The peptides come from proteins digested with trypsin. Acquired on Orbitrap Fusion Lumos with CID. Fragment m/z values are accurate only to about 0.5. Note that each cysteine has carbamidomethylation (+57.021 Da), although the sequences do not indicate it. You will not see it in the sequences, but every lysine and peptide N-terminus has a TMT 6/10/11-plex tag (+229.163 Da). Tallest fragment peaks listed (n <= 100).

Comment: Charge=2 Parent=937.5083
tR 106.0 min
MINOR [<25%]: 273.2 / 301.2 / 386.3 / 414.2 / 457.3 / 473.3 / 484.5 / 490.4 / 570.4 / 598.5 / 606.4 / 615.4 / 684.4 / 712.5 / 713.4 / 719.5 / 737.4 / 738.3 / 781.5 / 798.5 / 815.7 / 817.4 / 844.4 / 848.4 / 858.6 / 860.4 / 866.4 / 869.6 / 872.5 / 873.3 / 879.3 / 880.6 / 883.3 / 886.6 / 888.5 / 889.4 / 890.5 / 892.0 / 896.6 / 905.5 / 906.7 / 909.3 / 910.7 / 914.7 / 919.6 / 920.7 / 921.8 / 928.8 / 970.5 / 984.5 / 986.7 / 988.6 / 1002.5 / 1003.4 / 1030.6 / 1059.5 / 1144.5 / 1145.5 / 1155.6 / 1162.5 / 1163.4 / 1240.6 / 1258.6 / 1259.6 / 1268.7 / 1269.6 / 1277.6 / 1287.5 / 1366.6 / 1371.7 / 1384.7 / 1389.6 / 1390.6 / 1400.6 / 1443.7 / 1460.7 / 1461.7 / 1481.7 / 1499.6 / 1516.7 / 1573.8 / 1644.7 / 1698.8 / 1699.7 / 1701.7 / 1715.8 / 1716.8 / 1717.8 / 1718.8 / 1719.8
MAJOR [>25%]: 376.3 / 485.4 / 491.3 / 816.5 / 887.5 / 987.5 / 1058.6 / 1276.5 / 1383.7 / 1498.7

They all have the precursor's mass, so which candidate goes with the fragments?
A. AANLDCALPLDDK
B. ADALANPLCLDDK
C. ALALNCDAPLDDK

Candidate C. b and y ions matched in the spectrum: 12 for A, 11 for B and 24 for C.

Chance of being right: 99%
Explained peaks:
a(1): 273.2
b(1): 301.2
y(1): 376.3
a(2): 386.3
b(2): 414.2
a(3): 457.3
b(3): 485.4
y(2): 491.3
a(4): 570.4
b(4): 598.5
y(3): 606.4
a(5): 684.4
b(5): 712.5
b(5) iso1: 713.4
y(4): 719.5
y(5): 816.5
y(5) iso1: 817.4
a(6): 844.4
y(6)-H2O: 869.6
b(6): 872.5
b(6) iso1: 873.3
y(6): 887.5
y(6) iso1: 888.5
precursor-H2O++: 928.8
b(7)-NH3: 970.5
b(7): 987.5
b(7) iso1: 988.6
y(7): 1002.5
y(7) iso1: 1003.4
a(8): 1030.6
b(8): 1058.6
b(8) iso1: 1059.5
b(9): 1155.6
y(8): 1162.5
y(8) iso1: 1163.4
y(9)-NH3: 1259.6
b(10): 1268.7
b(10) iso1: 1269.6
y(9): 1276.5
y(9) iso1: 1277.6
b(11)-NH3: 1366.6
b(11): 1383.7
b(11) iso1: 1384.7
y(10): 1389.6
y(10) iso1: 1390.6
y(11): 1460.7
y(11) iso1: 1461.7
b(12)-NH3: 1481.7
b(12): 1498.7
b(12) iso1: 1499.6
y(12): 1573.8